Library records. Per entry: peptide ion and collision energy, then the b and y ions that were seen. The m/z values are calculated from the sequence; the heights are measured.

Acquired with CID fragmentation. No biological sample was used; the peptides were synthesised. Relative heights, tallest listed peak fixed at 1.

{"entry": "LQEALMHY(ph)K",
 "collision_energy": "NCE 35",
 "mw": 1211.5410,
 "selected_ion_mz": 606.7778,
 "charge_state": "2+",
 "ions": [[242.150,0.370,"b2"],[329.625,0.040,"y4^2"],[371.193,0.180,"b3"],[386.167,0.010,"y5^2"],[390.142,0.400,"y2"],[421.685,0.010,"y6^2"],[442.230,0.130,"b4"],[486.206,0.100,"y7^2"],[527.201,0.450,"y3"],[550.236,0.110,"y8^2"],[555.314,0.120,"b5"],[658.242,0.620,"y4"],[686.354,0.060,"b6"],[771.326,0.460,"y5"],[823.413,0.250,"b7"],[842.363,0.700,"y6"],[971.406,1.000,"y7"],[1066.443,0.090,"b8"]]}

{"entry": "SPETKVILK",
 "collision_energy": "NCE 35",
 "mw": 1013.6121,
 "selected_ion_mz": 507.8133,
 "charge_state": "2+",
 "ions": [[147.113,0.071,"y1"],[185.092,0.214,"b2"],[260.197,0.250,"y2"],[314.135,0.179,"b3"],[321.676,0.107,"b6^2"],[351.250,0.036,"y6^2"],[373.281,0.214,"y3"],[415.182,0.143,"b4"],[415.771,0.393,"y7^2"],[434.761,0.071,"b8^2"],[464.297,1.000,"y8^2"],[472.349,0.322,"y4"],[543.277,0.107,"b5"],[600.444,0.357,"y5"],[642.346,0.214,"b6"],[701.492,0.929,"y6"],[755.430,0.571,"b7"],[830.535,0.679,"y7"],[868.514,0.929,"b8"]]}

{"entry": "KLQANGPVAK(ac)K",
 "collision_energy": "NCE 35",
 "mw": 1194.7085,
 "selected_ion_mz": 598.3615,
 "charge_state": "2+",
 "ions": [[242.186,0.280,"b2"],[278.166,0.040,"b5^2"],[292.692,0.030,"y5^2"],[317.218,0.650,"y2"],[355.203,0.070,"b7^2"],[370.245,0.170,"b3"],[378.224,0.020,"y7^2"],[388.255,0.610,"y3"],[404.737,0.070,"b8^2"],[413.743,0.190,"y8^2"],[440.256,0.110,"b9^2"],[441.282,0.180,"b4"],[477.772,0.190,"y9^2"],[487.324,0.040,"y4"],[525.309,0.350,"b10^2"],[534.314,0.420,"y10^2"],[555.325,0.170,"b5"],[584.377,0.360,"y5"],[612.346,0.060,"b6"],[641.398,0.630,"y6"],[709.399,0.050,"b7"],[755.441,0.430,"y7"],[808.468,0.380,"b8"],[826.478,0.750,"y8"],[879.505,0.660,"b9"],[954.537,0.610,"y9"],[1049.610,1.000,"b10"],[1067.621,0.700,"y10"]]}

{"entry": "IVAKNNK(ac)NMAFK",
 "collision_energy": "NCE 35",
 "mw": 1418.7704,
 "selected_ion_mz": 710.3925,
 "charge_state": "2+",
 "ions": [[213.160,0.040,"b2"],[284.197,0.020,"b3"],[294.181,0.090,"y2"],[365.218,0.070,"y3"],[412.292,0.030,"b4"],[462.767,0.010,"b8^2"],[496.259,0.070,"y4"],[504.750,0.030,"y8^2"],[526.335,0.050,"b5"],[528.287,0.040,"b9^2"],[563.805,0.060,"b10^2"],[568.798,0.310,"y9^2"],[604.316,1.000,"y10^2"],[610.302,0.090,"y5"],[637.340,0.030,"b11^2"],[640.378,0.030,"b6"],[653.850,0.170,"y11^2"],[780.407,0.070,"y6"],[810.483,0.050,"b7"],[894.450,0.150,"y7"],[924.526,0.030,"b8"],[1008.493,0.690,"y8"],[1055.567,0.070,"b9"],[1126.604,0.150,"b10"],[1136.588,0.100,"y9"],[1207.625,0.200,"y10"],[1273.672,0.130,"b11"]]}

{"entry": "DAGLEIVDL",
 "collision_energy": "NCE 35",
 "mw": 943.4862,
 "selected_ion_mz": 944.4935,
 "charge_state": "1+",
 "ions": [[357.177,0.010,"b4"],[459.281,0.020,"y4"],[486.219,0.130,"b5"],[588.324,0.030,"y5"],[599.304,0.460,"b6"],[698.372,1.000,"b7"],[701.408,0.020,"y6"],[758.429,0.040,"y7"],[813.399,0.530,"b8"],[829.467,0.030,"y8"]]}

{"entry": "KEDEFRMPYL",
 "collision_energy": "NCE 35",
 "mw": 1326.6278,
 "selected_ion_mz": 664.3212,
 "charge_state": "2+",
 "ions": [[258.145,0.080,"b2"],[295.165,0.070,"y2"],[373.172,0.220,"b3"],[392.218,0.300,"y3"],[403.196,0.020,"b6^2"],[468.716,0.020,"b7^2"],[478.239,0.020,"y7^2"],[502.214,0.110,"b4"],[517.242,0.170,"b8^2"],[523.258,0.150,"y4"],[535.752,0.020,"y8^2"],[598.774,1.000,"b9^2"],[600.274,0.040,"y9^2"],[649.283,0.050,"b5"],[679.360,0.220,"y5"],[805.384,0.160,"b6"],[826.428,0.570,"y6"],[936.424,0.390,"b7"],[955.471,0.490,"y7"],[1070.498,0.670,"y8"],[1196.541,0.040,"b9"],[1199.540,0.840,"y9"]]}

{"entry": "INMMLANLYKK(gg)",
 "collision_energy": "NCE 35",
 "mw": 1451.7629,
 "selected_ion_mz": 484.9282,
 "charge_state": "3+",
 "ions": [[228.134,0.210,"b2"],[261.156,0.060,"y1"],[276.661,0.020,"y3^2"],[333.203,0.060,"y4^2"],[359.175,0.080,"b3"],[389.251,0.090,"y2"],[390.224,0.130,"y5^2"],[425.743,0.140,"y6^2"],[490.215,0.040,"b4"],[547.805,0.330,"y8^2"],[552.314,0.440,"y3"],[596.815,0.010,"b10^2"],[603.299,0.070,"b5"],[613.325,1.000,"y9^2"],[665.398,0.100,"y4"],[670.347,0.770,"y10^2"],[674.336,0.060,"b6"],[779.441,0.090,"y5"],[788.379,0.150,"b7"],[850.478,0.040,"y6"],[901.463,0.020,"b8"],[963.562,0.020,"y7"]]}

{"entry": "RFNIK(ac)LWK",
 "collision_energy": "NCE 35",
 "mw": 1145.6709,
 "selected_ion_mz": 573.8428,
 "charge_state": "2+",
 "ions": [[333.192,0.290,"y2"],[351.208,0.070,"b5^2"],[407.750,0.010,"b6^2"],[418.220,0.020,"b3"],[446.276,0.110,"y3"],[500.790,0.220,"b7^2"],[531.304,0.090,"b4"],[616.382,0.070,"y4"],[701.409,0.360,"b5"],[729.466,0.020,"y5"],[814.493,1.000,"b6"],[843.509,0.020,"y6"],[990.577,0.050,"y7"],[1000.573,0.540,"b7"]]}

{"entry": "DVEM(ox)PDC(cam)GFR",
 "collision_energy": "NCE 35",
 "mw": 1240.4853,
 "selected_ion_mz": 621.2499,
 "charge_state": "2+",
 "ions": [[215.103,0.040,"b2"],[322.187,0.020,"y2"],[344.145,0.090,"b3"],[376.163,0.110,"y6^2"],[379.209,0.050,"y3"],[449.681,0.090,"y7^2"],[491.181,0.430,"b4"],[514.202,0.420,"y8^2"],[539.240,0.050,"y4"],[563.736,0.020,"y9^2"],[588.233,0.010,"b5"],[703.260,0.020,"b6"],[751.319,1.000,"y6"],[863.291,0.020,"b7"],[898.355,0.250,"y7"],[1027.397,0.100,"y8"],[1067.381,0.050,"b9"]]}

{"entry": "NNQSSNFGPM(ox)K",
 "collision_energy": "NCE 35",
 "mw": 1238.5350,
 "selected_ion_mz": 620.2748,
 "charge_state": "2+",
 "ions": [[229.093,0.140,"b2"],[294.148,0.020,"y2"],[357.152,0.220,"b3"],[391.201,0.250,"y3"],[398.687,0.020,"y7^2"],[444.184,0.120,"b4"],[448.222,0.770,"y4"],[506.232,0.160,"y9^2"],[531.216,0.110,"b5"],[563.253,0.300,"y10^2"],[595.291,0.500,"y5"],[645.259,0.060,"b6"],[709.334,0.280,"y6"],[792.327,0.190,"b7"],[796.366,0.340,"y7"],[849.349,0.050,"b8"],[883.398,1.000,"y8"],[1011.456,0.320,"y9"],[1093.437,0.100,"b10"]]}

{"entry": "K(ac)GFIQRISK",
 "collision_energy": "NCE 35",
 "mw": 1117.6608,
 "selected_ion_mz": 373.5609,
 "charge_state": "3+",
 "ions": [[147.113,0.100,"y1"],[228.134,0.110,"b2"],[234.145,0.040,"y2"],[244.647,0.020,"b4^2"],[252.169,0.030,"y4^2"],[316.198,0.090,"y5^2"],[347.229,0.040,"y3"],[386.727,0.110,"b6^2"],[443.269,0.090,"b7^2"],[446.274,0.460,"y7^2"],[474.785,1.000,"y8^2"],[486.785,0.110,"b8^2"],[488.287,0.040,"b4"],[503.330,0.080,"y4"],[616.345,0.030,"b5"],[631.389,0.070,"y5"],[744.473,0.010,"y6"],[772.446,0.020,"b6"]]}

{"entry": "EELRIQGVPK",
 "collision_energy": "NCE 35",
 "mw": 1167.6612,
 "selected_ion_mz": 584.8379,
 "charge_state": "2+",
 "ions": [[244.166,0.350,"y2"],[400.255,0.040,"y4"],[455.795,0.430,"y8^2"],[463.259,0.020,"b8^2"],[511.785,0.030,"b9^2"],[520.317,0.100,"y9^2"],[528.278,0.030,"b4"],[641.398,0.030,"y6"],[769.420,0.070,"b6"],[797.499,0.020,"y7"],[826.442,0.040,"b7"],[910.583,0.020,"y8"],[925.510,1.000,"b8"]]}